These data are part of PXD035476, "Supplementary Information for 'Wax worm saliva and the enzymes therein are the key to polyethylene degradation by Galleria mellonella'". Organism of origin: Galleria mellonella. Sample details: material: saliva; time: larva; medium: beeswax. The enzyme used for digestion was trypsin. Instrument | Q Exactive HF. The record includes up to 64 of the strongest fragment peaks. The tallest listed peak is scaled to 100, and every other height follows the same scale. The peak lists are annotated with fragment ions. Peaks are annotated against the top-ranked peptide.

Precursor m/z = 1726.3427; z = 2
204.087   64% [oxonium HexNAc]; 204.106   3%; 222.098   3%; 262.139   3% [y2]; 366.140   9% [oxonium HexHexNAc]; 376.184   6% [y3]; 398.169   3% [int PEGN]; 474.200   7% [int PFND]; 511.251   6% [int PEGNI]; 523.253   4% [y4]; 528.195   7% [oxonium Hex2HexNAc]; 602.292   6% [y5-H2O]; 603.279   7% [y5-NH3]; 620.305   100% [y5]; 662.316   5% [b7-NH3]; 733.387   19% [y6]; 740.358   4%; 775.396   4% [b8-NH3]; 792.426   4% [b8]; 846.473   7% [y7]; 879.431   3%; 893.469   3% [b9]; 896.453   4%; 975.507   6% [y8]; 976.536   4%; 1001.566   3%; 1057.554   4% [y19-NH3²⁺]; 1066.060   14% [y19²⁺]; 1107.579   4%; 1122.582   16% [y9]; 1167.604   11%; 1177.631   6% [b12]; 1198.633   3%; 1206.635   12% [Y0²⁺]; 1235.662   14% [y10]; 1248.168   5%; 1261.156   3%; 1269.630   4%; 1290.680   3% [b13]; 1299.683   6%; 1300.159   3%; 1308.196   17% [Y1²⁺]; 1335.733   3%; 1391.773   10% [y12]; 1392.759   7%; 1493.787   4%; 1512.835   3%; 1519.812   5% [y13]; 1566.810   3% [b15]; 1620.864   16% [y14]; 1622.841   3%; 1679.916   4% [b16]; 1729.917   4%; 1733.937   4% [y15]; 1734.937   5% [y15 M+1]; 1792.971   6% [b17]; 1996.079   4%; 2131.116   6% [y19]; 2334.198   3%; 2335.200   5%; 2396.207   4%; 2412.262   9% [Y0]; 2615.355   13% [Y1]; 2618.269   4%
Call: APIPEGNITQGVIFELLPFNDK with an N-glycan of about 1038 Da, composition not settled, taking the precursor as the M+1 isotope peak
Probability correct: 90%